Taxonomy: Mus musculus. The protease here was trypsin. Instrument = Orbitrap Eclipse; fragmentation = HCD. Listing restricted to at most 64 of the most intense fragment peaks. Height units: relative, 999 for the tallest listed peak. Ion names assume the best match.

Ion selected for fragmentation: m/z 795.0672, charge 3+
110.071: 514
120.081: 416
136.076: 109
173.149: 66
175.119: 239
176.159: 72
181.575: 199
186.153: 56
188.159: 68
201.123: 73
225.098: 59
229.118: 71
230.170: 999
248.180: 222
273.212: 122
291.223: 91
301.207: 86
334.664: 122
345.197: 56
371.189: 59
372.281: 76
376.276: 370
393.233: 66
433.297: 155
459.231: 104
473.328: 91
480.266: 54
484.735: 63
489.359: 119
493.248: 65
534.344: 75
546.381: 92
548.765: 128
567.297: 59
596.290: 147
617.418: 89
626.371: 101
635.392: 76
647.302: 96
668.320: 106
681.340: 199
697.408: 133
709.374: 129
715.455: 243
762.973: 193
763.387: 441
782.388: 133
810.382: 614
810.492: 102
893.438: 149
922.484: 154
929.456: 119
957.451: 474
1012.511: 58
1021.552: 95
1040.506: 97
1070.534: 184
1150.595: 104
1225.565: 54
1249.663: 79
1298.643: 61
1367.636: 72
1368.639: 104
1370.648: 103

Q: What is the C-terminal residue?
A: It is arginine (R).

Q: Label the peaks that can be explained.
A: y1 +R 175.119, b1 +[TMT6plex]-Y 393.233, b2 +S 480.266, b3 +S 567.297, b4 +N 681.340, b5 +E 810.382, b6 +F 957.451, b7 +I 1070.534, b9 +VE 1298.643, y4-CH4SO 459.231, y5-CH4SO 596.290, y6-CH4SO 709.374, y8-CH4SO 922.484, y8-H2O(2+) 484.735, y9-CH4SO 1021.552, y10-CH4SO 1150.595, y11-CH4SO 1249.663, a5 782.388, a6 929.456, imm. H 110.071, imm. F 120.081, imm. Y 136.076, cleaved tag 230.170

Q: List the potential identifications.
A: [TMT6plex]-YSSNEFIVEVNVLHSM[Oxidation]NR 99%

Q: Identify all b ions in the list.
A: b1, b2, b3, b4, b5, b6, b7 and b9.

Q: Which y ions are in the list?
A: y1.

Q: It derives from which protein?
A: Calsyntenin-3 (Clstn3, Q99JH7), residues 789 to 806.